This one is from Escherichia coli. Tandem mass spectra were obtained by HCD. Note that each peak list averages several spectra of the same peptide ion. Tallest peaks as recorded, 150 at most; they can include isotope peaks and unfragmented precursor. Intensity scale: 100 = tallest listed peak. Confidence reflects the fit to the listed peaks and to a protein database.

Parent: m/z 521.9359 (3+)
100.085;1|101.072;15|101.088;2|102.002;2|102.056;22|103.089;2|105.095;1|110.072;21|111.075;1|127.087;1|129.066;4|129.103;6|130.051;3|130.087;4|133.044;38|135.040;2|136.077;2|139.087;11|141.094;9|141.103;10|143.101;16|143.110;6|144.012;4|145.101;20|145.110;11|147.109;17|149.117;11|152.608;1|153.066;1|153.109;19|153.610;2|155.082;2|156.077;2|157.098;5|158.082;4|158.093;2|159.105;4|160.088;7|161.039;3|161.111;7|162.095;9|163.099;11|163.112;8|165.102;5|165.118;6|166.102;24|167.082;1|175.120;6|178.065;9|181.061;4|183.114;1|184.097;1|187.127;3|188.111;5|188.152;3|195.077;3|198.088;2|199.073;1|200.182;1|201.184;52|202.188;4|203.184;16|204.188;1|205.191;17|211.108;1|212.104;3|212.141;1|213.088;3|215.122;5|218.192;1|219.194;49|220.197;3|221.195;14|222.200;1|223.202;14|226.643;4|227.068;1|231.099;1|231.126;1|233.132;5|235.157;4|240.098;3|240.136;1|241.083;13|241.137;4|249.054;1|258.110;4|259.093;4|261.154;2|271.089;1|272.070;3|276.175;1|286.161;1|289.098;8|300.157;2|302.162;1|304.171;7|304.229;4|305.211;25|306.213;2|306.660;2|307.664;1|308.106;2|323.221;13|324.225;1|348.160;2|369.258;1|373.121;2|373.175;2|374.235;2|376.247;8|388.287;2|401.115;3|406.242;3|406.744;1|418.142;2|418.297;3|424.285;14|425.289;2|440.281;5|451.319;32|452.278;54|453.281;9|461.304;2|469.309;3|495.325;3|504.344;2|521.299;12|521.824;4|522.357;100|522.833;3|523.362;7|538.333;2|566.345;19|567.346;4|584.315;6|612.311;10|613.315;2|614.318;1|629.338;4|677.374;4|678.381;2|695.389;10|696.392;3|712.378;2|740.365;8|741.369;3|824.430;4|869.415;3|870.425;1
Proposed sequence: (itraq8)-FC(cam)QEEDK(itraq8) (firm)
Chemical formula: C53[13C]14H106N16[15N]2O22S; Monoisotopic mass: 1562.7860 Da; Bonds covered: 6 of 6; Order taken from the database: none
Identified fragments: 451.319 [y(1)+ +K(itraq8)]; 566.345 [y(2)+ +D]; 695.389 [y(3)+ +E]; 824.430 [y(4)+ +E]; 452.278 [b(1)+ +(itraq8)-F]; 612.311 [b(2)+ +C(cam)]; 740.365 [b(3)+ +Q]; 869.415 [b(4)+ +E]; 677.374 [y(3)-H2O+]; 424.285 [a(1)+]; 584.315 [a(2)+]; 712.378 [a(3)+]; 101.072 [immonium Q]; 102.056 [immonium E]; 133.044 [immonium C(cam)]; 305.211 [whole tag]; 306.213 [whole tag iso1]; 425.289 [a(1)+ iso1]; 453.281 [b(1)+ iso1]; 567.346 [y(2)+ iso1]; 613.315 [b(2)+ iso1]; 614.318 [b(2)+ iso2]; 678.381 [y(3)-H2O+ iso1]; 696.392 [y(3)+ iso1]; 741.369 [b(3)+ iso1]; 870.425 [b(4)+ iso1]